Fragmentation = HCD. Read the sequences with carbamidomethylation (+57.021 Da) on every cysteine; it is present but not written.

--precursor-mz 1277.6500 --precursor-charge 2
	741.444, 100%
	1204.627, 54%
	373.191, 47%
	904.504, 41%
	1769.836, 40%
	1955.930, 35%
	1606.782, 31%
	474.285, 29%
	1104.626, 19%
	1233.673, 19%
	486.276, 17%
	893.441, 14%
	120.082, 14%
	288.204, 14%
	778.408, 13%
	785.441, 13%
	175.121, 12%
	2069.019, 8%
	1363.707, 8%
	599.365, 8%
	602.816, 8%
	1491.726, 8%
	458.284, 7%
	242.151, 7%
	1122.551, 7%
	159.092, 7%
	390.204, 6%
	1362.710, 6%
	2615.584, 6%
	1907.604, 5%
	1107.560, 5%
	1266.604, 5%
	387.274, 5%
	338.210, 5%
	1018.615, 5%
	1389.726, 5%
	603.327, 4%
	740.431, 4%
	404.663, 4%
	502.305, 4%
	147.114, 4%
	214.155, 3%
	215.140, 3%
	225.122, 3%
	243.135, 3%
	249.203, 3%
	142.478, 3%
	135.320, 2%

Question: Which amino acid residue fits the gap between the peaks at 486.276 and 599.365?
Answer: The two peaks differ by 113.089; this matches leucine or isoleucine (L/I), residue mass 113.084.

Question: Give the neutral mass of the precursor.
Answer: Mass (neutral) 2553.285 Da, computed as (m/z − 1.00728) × 2.

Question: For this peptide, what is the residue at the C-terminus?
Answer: Arginine, i.e. R.

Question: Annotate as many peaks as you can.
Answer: 159.092 (Imm-W), 175.121 (y1), 214.155 (int(QI-CO)), 242.151 (int(QI)), 288.204 (y2), 373.191 (b3), 458.284 (a4), 474.285 (y3), 486.276 (b4), 599.365 (b5), 741.444 (y6), 785.441 (b6), 904.504 (y7), 1104.626 (y9), 1233.673 (y10), 1362.710 (y11), 1363.707 (y11 13C), 1606.782 (y13), 1769.836 (y14), 1955.930 (y15), 2069.019 (y16)

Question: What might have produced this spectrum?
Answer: LMQILWYDEEESLYPAVWLR - 90%